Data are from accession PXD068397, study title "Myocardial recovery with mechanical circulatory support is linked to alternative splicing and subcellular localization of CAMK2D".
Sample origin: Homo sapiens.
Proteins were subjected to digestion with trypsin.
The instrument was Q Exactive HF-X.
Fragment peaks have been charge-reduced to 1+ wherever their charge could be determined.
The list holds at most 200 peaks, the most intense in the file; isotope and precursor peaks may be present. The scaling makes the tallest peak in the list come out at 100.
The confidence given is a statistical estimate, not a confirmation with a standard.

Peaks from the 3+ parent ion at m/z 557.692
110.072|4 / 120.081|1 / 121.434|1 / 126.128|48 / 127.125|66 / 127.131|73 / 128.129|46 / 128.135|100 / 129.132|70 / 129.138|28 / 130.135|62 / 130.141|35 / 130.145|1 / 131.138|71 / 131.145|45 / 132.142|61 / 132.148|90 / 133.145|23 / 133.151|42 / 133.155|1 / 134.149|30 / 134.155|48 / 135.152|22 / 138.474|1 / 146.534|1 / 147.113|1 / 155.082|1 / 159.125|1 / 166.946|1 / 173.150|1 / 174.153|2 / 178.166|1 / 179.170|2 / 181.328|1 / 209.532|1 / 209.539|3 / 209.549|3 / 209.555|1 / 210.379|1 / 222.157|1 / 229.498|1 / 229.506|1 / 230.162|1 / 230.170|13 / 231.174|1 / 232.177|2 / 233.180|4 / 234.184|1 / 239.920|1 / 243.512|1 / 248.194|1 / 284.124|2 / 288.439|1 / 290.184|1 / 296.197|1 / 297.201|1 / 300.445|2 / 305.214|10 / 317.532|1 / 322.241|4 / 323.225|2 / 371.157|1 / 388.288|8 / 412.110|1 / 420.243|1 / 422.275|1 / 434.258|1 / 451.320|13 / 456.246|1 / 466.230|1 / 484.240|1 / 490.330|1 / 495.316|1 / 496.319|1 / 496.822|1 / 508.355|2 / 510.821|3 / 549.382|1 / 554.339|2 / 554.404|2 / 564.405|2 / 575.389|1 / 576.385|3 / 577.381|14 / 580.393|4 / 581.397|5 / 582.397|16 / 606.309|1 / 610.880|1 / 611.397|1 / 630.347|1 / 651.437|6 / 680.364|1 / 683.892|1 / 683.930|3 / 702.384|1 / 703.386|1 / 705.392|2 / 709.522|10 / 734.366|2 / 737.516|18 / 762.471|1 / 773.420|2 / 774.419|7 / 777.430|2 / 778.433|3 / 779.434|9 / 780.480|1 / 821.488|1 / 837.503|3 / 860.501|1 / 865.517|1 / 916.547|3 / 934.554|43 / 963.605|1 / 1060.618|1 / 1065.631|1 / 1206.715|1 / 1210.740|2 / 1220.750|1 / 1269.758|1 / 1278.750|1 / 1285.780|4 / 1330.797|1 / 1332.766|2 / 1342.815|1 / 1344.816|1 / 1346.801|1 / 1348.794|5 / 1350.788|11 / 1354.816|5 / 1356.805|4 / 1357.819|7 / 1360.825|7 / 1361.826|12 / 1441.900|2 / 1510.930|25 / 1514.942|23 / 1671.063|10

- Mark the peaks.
  - reporter, 128.135
- reporter, 132.148
- reporter, 127.131
- reporter, 131.138
- reporter, 129.132
- reporter, 127.125
- reporter, 130.135
- reporter, 132.142
- reporter, 126.128
- reporter, 134.155
- reporter, 128.129
- reporter, 131.145
- y_6, 934.554
- reporter, 133.151
- reporter, 130.141
- reporter, 134.149
- reporter, 129.138
- reporter, 133.145
- reporter, 135.152
- b_1, 737.516
- y_1, 451.320
- cleaved tag, 305.214
- a_1, 709.522
- parent, 1671.063
- y_3, 651.437
- b_4²⁺, 510.821
- y_6-H2O, 916.547
- y_5, 837.503
- y_2, 564.405
- b_5²⁺, 554.339
- internal PGE, 284.124
- b_6²⁺, 610.880
- internal PGES, 371.157
- internal PGESL, 484.240
- y_4, 780.480
- reporter, 133.155
- reporter, 130.145
- y_4-H2O, 762.471
- b_6, 1220.750

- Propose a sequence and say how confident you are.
  (tmtpro)-K(tmtpro)PGESLK(tmtpro)
Confidence: 0.99